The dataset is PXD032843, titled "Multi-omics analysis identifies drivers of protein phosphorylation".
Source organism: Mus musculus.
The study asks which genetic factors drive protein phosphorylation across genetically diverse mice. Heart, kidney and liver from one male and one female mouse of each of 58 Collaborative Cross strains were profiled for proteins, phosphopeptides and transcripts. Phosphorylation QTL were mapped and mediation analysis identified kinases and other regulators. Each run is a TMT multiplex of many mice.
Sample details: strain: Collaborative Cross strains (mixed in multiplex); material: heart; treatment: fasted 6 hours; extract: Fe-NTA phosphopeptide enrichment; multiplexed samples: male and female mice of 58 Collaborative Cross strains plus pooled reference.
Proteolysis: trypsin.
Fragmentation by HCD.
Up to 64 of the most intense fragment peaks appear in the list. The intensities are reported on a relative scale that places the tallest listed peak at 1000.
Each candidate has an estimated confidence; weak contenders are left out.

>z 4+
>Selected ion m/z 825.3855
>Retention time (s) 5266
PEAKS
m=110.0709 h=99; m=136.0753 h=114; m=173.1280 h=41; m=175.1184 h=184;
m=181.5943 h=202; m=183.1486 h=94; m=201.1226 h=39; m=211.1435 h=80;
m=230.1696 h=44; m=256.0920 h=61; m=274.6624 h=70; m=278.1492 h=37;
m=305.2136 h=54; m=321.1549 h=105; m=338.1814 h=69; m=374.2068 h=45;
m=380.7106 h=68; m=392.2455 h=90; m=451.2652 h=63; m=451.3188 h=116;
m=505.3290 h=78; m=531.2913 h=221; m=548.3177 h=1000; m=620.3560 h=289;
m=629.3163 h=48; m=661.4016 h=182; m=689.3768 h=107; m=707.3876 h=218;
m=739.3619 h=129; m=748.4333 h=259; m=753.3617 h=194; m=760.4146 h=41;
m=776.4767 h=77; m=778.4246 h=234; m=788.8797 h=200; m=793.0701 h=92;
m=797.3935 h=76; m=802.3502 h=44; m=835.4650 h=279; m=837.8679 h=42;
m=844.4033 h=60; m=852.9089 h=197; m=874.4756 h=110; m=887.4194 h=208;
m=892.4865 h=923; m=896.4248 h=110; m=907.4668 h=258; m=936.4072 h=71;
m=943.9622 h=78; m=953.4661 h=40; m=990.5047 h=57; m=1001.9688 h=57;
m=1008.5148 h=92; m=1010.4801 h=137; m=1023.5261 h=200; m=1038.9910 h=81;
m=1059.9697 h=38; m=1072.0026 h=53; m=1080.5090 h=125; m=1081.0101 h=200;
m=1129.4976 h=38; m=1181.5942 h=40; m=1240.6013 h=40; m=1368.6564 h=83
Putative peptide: (tmtpro)-SLDSAETYS(ph)QHAQSLDGTMGSSIPLYR
Confidence in the match: 95%
Alternative assignments: none
Modified residues: a TMTpro tag on the N-terminus and phosphorylation on S9
Molecular formula: C131[13C]7H218N35[15N]2O52PS
Calculated mass: 3297.5185 Da
Error: -1.7 ppm
Cleavages seen: 19 of 26
Precursor neutral mass: 3297.513 Da
Order not fixed by the main ion series: Y8-H11, Q13-D16, G17-T18
Assignments:
110.0709 → imm(H)
136.0753 → imm(Y)
173.1280 → SL-CO internal
175.1184 → y1
183.1486 → IP-CO internal
201.1226 → SL internal
211.1435 → IP internal
274.6624 → y4^2
305.2136 → whole tag
321.1549 → y2-NH3
338.1814 → y2
374.2068 → PLY internal
392.2455 → b1
451.2652 → y3
505.3290 → b2
531.2913 → y4-NH3
548.3177 → y4
620.3560 → b3
661.4016 → y5
689.3768 → b4-H2O
707.3876 → b4
748.4333 → y6
753.3617 → b11-H3PO4^2
760.4146 → b5-H2O
778.4246 → b5
788.8797 → b12-H3PO4^2
802.3502 → b11^2
835.4650 → y7
837.8679 → b12^2
852.9089 → b13-H3PO4^2
874.4756 → y8-H2O
892.4865 → y8
896.4248 → b14-H3PO4^2
907.4668 → b6
936.4072 → b14-H2O^2
990.5047 → b7-H2O
1008.5148 → b7
1010.4801 → b16-H3PO4^2
1023.5261 → y9
1038.9910 → b17-H3PO4^2
1129.4976 → b18-H2O^2
1181.5942 → y11
1240.6013 → b9-H3PO4
1368.6564 → b10-H3PO4